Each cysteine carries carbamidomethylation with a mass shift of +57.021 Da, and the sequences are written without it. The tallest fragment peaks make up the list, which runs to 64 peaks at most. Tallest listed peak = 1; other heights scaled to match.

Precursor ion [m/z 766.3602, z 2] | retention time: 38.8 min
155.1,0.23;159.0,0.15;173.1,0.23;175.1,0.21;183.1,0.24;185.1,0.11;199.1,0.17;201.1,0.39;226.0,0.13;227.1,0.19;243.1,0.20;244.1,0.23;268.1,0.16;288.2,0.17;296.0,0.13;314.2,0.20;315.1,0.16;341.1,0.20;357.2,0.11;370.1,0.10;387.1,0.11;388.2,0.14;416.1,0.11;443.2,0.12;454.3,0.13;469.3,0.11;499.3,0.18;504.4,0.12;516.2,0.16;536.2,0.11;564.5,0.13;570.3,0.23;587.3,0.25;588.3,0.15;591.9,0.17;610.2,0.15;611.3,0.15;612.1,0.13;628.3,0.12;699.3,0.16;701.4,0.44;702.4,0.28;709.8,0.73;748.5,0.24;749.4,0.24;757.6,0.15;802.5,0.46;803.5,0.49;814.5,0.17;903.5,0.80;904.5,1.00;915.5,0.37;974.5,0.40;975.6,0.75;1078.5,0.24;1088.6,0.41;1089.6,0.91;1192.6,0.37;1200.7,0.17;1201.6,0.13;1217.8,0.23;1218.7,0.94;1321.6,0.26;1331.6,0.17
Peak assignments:
155.1	y1
469.3	y3
570.3	y4
699.3	y5
814.5	y6
915.5	y7
1078.5	y8
1192.6	y9
1321.6	y10
709.8	y11++
454.3	b4
183.1	a2
757.6	parent-H2O++
159.0	imm W
Candidate: LPENYTDETWQK[Label:13C(6)15N(2)] (0.98)
Chemical formula: C62[13C]6H98N14[15N]2O24
Theoretical neutral mass: 1530.7082 Da
Precursor mass error: -1.5 ppm
Intensity explained: 21%
Bond coverage: 10 of 11
Observed mass: 1530.706 Da
Order not shown by the fragments: W10-Q11

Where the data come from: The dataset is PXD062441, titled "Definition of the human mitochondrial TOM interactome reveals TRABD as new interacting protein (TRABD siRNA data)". The sample was prepared from Homo sapiens. Experimental condition: strain: HEK293 Flp-In T-REx; material: whole cell lysate; medium: SILAC DMEM high glucose with 10% dialyzed FBS; time: 72 h after siRNA transfection; silac mix: TRABD siRNA versus non-targeting siRNA. Proteins were digested with trypsin. Acquisition: HCD on Orbitrap Ascend. Fragments were measured at unit resolution, so match them within 0.5 m/z.